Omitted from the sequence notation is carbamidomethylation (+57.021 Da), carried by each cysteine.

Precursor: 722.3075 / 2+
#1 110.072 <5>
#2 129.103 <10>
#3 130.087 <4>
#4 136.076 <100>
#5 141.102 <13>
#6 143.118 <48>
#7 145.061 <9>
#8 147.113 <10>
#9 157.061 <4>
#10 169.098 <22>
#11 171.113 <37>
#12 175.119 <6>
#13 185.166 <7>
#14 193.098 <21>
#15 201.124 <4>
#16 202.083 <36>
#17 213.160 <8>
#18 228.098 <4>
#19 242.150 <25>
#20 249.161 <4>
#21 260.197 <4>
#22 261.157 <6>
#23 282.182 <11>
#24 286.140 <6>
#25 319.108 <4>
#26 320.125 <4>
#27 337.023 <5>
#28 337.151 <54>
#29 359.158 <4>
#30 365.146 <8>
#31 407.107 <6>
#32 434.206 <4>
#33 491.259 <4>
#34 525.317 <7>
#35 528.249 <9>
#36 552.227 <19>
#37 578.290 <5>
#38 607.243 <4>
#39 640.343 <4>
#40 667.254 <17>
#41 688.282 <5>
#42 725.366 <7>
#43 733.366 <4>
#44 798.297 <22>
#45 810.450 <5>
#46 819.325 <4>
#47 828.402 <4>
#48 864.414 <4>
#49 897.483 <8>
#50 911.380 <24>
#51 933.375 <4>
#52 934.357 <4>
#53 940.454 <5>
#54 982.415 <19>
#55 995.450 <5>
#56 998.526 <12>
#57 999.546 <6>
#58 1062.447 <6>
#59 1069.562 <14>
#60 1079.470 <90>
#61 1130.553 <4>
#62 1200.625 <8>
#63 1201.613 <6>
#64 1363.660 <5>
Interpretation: SGGYPALMDCMNK 99%
Elemental formula: C59H94N16O20S3
Calculated monoisotopic mass: 1442.5992 Da
Precursor error: +0.8 ppm
Intensity explained: 60%
Backbone bonds with an ion: 10 of 12
Protein: Protein NipSnap homolog 1 (NIPSNAP1, Q9BPW8)
Measured neutral mass: 1442.600 Da
Marked peaks:
y1-H2O	129.103
y1-NH3	130.087
imm(Y)	136.076
int. PA-CO	141.102
b2	145.061
y1	147.113
int. PA	169.098
b3	202.083
y2	261.157
int. PAL	282.182
a4	337.151
b4	365.146
int. MDC	407.107
int. PALMD	528.249
y4	552.227
y5	667.254
int. PALMDC	688.282
y6	798.297
y7	911.380
y8	982.415
y9-NH3	1062.447
y9	1079.470
Apparently also in the isolation window: AVAVDSTGTYMATSGLDHQLK [z=3] - b2 171.113, b3 242.150, y2 260.197, y4 525.317, y5 640.343, y7 810.450, y8 897.483, y9 998.526, y10 1069.562

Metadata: organism=Homo sapiens. Fragmentation method: HCD.